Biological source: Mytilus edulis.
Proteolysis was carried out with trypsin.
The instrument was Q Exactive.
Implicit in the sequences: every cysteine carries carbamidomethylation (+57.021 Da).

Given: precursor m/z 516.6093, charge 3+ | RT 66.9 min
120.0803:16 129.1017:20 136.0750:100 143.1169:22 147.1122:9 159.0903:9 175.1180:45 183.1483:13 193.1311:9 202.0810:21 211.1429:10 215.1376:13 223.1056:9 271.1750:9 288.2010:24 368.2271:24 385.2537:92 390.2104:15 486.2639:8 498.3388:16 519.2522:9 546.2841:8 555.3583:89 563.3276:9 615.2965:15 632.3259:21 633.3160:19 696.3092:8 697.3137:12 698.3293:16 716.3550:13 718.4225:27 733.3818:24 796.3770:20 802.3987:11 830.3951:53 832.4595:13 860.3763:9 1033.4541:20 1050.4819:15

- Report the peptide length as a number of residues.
  Length: 13 residues.

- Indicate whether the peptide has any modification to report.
  None.

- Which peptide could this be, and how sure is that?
  1. LTRDETNYGLPLR (high, 99%)

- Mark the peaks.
  imm(Y)	136.0750
y3	385.2537
y5	555.3583
b7	830.3951
y1	175.1180
y6	718.4225
y3-NH3	368.2271
y2	288.2010
b9-NH3	1033.4541
y4	498.3388
b9	1050.4819
b2	215.1376
y7	832.4595
int LP-CO	183.1483
b6	716.3550
a7	802.3987
int LP	211.1429
y2-NH3	271.1750
y3²⁺	193.1311
b4	486.2639

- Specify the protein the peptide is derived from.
  Small ribosomal subunit protein RACK1 (MEDL_12380, A0A8S3QRJ7), residues 4 to 16 (not unique: other genes encoding it, 1).